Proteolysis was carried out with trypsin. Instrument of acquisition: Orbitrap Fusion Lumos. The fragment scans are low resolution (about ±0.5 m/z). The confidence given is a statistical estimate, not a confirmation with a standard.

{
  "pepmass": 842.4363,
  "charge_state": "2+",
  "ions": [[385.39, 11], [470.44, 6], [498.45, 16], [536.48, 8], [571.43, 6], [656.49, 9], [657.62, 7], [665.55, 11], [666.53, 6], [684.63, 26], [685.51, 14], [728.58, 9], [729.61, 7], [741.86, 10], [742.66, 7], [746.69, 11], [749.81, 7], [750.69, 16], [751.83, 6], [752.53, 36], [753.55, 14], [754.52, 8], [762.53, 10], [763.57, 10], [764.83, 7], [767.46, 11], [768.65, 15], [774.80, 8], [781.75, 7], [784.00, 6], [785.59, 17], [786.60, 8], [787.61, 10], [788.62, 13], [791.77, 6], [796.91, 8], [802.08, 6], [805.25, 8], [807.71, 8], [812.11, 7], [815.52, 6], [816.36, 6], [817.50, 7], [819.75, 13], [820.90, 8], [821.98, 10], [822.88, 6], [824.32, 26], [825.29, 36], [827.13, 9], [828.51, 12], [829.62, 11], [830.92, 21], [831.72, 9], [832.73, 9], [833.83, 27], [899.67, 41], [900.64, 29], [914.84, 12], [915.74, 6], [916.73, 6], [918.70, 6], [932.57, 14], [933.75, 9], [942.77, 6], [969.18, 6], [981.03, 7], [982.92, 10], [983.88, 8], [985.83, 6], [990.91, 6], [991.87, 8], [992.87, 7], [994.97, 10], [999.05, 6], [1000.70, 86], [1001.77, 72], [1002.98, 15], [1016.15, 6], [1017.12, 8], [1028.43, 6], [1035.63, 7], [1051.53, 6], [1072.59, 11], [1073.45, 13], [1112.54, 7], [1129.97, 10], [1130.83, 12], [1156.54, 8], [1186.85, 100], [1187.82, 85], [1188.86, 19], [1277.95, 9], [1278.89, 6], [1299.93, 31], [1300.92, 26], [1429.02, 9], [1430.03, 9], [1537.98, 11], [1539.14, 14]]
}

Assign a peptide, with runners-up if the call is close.
1) LAAELWTFSEEFIK (99%)

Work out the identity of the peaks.
y(9) = 1186.85, y(8) = 1000.70, y(9) 13C = 1187.82, y(7) = 899.67, y(6) = 752.53, y(10) = 1299.93, y(7) 13C = 900.64, parent-H2O 2+ = 833.83, y(10) 13C = 1300.92, b(6) = 684.63, b(7) = 785.59, b(5) = 498.45, y(12) 2+ = 750.69, b(6) 13C = 685.51, y(6) 13C = 753.55, b(8) = 932.57, b(10)-H2O = 1130.83, y(5) = 665.55, b(13) = 1537.98, b(4) = 385.39, a(6) = 656.49, y(11) 13C = 1430.03, y(11) = 1429.02, b(8) 13C = 933.75, y(4) = 536.48, b(7) 13C = 786.60, a(5) = 470.44

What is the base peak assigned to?
Peak at m/z 1186.85, assigned y(9): the last 9 residues (WTFSEEFIK), charge 1+.

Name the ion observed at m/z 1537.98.
Peak at m/z 1537.98, assigned b(13): the first 13 residues (LAAELWTFSEEFI), charge 1+.